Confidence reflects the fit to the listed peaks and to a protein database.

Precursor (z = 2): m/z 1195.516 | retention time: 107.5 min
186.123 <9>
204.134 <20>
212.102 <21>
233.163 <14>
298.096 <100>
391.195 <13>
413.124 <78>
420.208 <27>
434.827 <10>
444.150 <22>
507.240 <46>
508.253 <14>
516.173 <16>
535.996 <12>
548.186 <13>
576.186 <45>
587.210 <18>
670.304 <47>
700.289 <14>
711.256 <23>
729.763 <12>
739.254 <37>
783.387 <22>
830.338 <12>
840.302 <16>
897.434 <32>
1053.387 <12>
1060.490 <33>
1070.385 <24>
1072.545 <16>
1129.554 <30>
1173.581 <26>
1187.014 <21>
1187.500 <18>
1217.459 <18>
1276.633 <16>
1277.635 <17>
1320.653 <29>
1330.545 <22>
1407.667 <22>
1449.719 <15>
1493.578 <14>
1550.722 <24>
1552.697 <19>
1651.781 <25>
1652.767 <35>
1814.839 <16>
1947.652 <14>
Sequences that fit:
#1 C(+57.02)HDYYTTEFLYNLYSSEGK, 0.99
Mods: carbamidomethylation on C1
Formula: C108H148N24O36S
Theoretical neutral mass: 2389.0209 Da
Share of listed intensity explained: 66%
Bonds covered: 14 of 18
Organism: Homo sapiens
Neutral mass: 2389.017 Da
Peak assignments:
| m/z | ion |
|---|---|
| 186.12 | y2-H2O |
| 204.13 | y2 |
| 298.10 | b2 |
| 391.20 | int. LYN |
| 413.12 | b3 |
| 420.21 | y4 |
| 507.24 | y5 |
| 576.19 | b4 |
| 670.30 | y6 |
| 711.26 | a5 |
| 739.25 | b5 |
| 783.39 | y7 |
| 840.30 | b6 |
| 897.43 | y8 |
| 1060.49 | y9 |
| 1070.39 | b8 |
| 1173.58 | y10 |
| 1187.01 | prec-NH3++ |
| 1217.46 | b9 |
| 1320.65 | y11 |
| 1330.55 | b10 |
| 1493.58 | b11 |
| 1550.72 | y13 |
| 1651.78 | y14 |
| 1814.84 | y15 |

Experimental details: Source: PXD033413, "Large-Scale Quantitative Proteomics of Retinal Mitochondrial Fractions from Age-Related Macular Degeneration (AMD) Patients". organism=Homo sapiens. Enzymatic digestion was performed using trypsin. Note that the instrument was Orbitrap Fusion Lumos.